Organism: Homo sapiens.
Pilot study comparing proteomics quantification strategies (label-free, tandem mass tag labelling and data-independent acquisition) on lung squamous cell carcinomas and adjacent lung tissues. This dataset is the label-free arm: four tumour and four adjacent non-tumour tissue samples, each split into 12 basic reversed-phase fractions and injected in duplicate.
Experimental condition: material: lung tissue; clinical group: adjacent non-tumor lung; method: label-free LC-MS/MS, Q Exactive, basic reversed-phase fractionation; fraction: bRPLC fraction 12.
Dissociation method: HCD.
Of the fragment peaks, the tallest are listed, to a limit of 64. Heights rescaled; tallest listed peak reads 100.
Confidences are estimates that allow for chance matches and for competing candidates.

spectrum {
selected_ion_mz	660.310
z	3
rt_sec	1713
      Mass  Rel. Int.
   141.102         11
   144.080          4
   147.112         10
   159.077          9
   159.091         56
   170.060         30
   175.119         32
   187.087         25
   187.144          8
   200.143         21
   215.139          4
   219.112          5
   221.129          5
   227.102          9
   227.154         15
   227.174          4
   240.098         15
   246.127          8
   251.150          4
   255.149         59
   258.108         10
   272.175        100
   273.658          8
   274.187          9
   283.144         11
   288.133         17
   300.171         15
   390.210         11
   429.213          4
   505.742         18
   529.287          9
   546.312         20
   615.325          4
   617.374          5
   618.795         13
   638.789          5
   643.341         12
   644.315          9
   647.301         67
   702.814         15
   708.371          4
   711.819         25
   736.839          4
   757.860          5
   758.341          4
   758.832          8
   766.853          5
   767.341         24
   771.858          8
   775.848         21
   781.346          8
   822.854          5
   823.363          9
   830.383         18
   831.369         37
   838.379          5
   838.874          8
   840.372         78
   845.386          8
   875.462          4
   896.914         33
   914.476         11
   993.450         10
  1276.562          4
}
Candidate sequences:
#1 WIEQEGPEYWDRNTR (90%)
Modifications: none; Intensity explained: 58%; Observed mass: 1977.908 Da
Identified fragments:
159.09	imm. W
175.12	y1
227.10	internal PE
240.10	internal EQ-H2O
258.11	internal EQ
272.18	a2
273.66	y4++
300.17	b2
390.21	y3
429.21	b3
505.74	y7++
529.29	y4-NH3
546.31	y4
618.80	y9++
638.79	y10-NH3++
644.32	y5-NH3
647.30	y10++
702.81	y11-H2O++
711.82	y11++
766.85	y12-H2O++
767.34	y12-NH3++
775.85	y12++
823.36	b7-NH3
830.38	y6-NH3
831.37	y13-H2O++
896.91	y14++
993.45	y7-NH3
1276.56	y10-NH3